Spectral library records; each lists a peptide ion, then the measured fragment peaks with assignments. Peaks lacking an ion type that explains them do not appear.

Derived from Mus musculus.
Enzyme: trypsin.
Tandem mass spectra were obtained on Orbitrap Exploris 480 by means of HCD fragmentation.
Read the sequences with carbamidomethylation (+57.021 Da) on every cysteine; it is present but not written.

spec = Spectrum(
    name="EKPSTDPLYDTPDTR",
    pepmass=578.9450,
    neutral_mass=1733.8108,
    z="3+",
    productMz=np.array([136.076, 175.119, 189.088, 217.083, 240.134, 244.627, 258.146, 276.166, 279.097, 295.152, 369.180, 401.167, 425.193, 488.246, 498.220, 589.294, 611.306, 640.293, 658.305, 686.311, 704.320, 755.362, 850.427, 867.384]),
    h=np.array([100, 13, 8, 11, 28, 14, 6, 66, 14, 6, 10, 31, 7, 44, 6, 55, 10, 24, 41, 13, 76, 15, 23, 76]),
    label=["immonium Y", "y1+", "internal ST", "internal TD", "b2-H2O+", "y4++", "b2+", "y2+", "internal YD", "y5++", "b7-H2O++", "internal PSTD", "y7-H2O++", "y4+", "internal PSTDP", "y5+", "internal PSTDPL", "b6-H2O+", "b6+", "y6-H2O+", "y6+", "b7+", "b8-H2O+", "y7+"]
)
Reliability: confident

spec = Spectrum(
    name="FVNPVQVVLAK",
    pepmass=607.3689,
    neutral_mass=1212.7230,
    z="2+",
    productMz=np.array([120.081, 129.102, 130.087, 147.113, 169.134, 197.129, 201.125, 213.159, 214.120, 218.151, 219.149, 228.137, 247.144, 311.173, 325.186, 331.235, 361.188, 424.256, 427.280, 430.298, 475.787, 484.301, 523.323, 529.372, 657.430, 853.552, 967.595]),
    h=np.array([100, 12, 5, 13, 5, 5, 6, 4, 6, 6, 99, 5, 40, 6, 7, 6, 16, 12, 24, 12, 5, 9, 11, 6, 15, 71, 59]),
    label=["immonium F", "y1-H2O+", "y1-NH3+", "y1+", "internal PV-CO", "internal PV", "y2-NH3+", "internal VL", "internal VN", "y2+", "a2+", "internal VQ", "b2+", "internal VNP", "internal PVQ", "y3+", "b3+", "internal PVQV", "y8++", "y4+", "y9-NH3++", "y9++", "internal PVQVV", "y5+", "y6+", "y8+", "y9+"]
)
Reliability: confident

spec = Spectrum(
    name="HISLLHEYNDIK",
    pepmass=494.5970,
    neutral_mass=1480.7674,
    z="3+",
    productMz=np.array([110.071, 129.102, 130.086, 136.076, 147.113, 173.128, 201.124, 217.136, 223.156, 251.151, 260.197, 351.209, 393.141, 415.731, 433.260, 451.269, 459.722, 488.927, 489.266, 497.263, 522.184, 536.355, 554.284, 564.352, 611.797, 616.319, 652.332, 664.358, 672.864, 701.414, 781.376, 918.440]),
    h=np.array([100, 35, 24, 8, 49, 3, 7, 5, 46, 30, 61, 15, 3, 19, 4, 15, 10, 3, 6, 5, 3, 6, 10, 24, 56, 9, 10, 4, 8, 5, 17, 7]),
    label=["immonium H", "y1-H2O+", "y1-NH3+", "immonium Y", "y1+", "internal IS-CO", "internal IS", "b4-H2O++", "a2+", "b2+", "y2+", "b6++", "internal YND", "b7++", "b4-H2O+", "b4+", "y7++", "precursor-NH3+++", "y4+", "b8++", "internal EYND", "a5+", "b9++", "b5+", "b10++", "y10++", "y5+", "y11-NH3++", "y11++", "b6+", "y6+", "y7+"]
)
Reliability: confident